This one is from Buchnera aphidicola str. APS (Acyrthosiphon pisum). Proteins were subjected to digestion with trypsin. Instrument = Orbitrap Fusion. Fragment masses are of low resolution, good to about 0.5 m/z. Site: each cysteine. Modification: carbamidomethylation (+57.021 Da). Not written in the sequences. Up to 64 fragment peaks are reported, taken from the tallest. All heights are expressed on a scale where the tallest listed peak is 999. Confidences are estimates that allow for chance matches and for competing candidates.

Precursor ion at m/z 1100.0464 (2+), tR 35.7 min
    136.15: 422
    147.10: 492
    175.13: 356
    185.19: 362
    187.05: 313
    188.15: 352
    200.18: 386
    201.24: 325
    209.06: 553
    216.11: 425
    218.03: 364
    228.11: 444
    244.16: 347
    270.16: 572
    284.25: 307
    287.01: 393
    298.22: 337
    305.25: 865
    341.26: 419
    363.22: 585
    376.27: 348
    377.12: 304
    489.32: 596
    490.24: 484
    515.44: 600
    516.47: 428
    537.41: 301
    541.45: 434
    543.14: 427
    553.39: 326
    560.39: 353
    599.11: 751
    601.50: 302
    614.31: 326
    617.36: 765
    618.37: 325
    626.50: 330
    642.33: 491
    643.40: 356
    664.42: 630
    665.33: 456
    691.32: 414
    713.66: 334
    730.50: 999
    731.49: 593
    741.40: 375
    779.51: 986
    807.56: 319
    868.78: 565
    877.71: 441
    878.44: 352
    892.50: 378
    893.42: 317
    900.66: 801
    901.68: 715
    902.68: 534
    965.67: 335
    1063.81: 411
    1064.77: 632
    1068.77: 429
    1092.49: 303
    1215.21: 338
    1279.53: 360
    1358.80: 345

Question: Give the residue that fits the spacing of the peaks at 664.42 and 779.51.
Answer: Difference 115.09, in line with aspartate (D) (residue mass 115.03).

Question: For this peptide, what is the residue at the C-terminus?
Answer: Lysine, written K.

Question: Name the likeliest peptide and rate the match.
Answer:
#1 HANNNIDIQEFM[+15.9949]IQPISAK	almost certain

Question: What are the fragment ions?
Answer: 147.10 = y1, 200.18 = y2-H2O, 209.06 = b2, 218.03 = y2, 305.25 = y3, 515.44 = y5, 664.42 = b6, 779.51 = b7, 892.50 = b8

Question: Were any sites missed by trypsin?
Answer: None were missed.

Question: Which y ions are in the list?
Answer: y1, y2, y3 and y5.

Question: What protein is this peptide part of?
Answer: Enolase (eno, P57492), residues 159 to 177.

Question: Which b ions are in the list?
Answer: b2, b6, b7 and b8.